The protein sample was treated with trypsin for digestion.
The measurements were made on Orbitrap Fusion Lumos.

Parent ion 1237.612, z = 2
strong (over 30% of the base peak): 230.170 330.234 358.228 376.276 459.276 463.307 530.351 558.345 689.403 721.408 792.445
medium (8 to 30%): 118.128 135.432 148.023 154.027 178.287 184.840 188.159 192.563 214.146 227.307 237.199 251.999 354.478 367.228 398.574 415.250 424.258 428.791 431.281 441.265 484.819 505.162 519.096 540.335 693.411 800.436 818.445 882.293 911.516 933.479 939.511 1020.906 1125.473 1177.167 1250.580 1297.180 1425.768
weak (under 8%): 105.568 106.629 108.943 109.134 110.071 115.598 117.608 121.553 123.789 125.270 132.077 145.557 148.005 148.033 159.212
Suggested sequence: (tmt)-QTVYAFLGDGEMDEPESK(tmt)
Chance of being right: 0.99
Modifications: a TMT 6/10/11-plex tag on the N-terminus and a TMT 6/10/11-plex tag on K18
Monoisotopic mass: 2473.2089 Da
Explained intensity: 69%
Backbone bonds with an ion: 12 of 17
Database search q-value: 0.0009
Neutral mass: 2473.209 Da
Order not shown by the fragments: L7-D9, G10-M12, P15-E16
Assignments:
- cleaved tag, 230.17
- a1, 330.23
- b1, 358.23
- y1, 376.28
- a2, 431.28
- b2-H2O, 441.27
- b2, 459.28
- y2, 463.31
- int EMDE, 505.16
- a3, 530.35
- b3-H2O, 540.34
- b3, 558.35
- y4, 689.40
- a4, 693.41
- b4, 721.41
- b5, 792.45
- y5-H2O, 800.44
- y5, 818.45
- a6, 911.52
- y6, 933.48
- b6, 939.51
- y9, 1250.58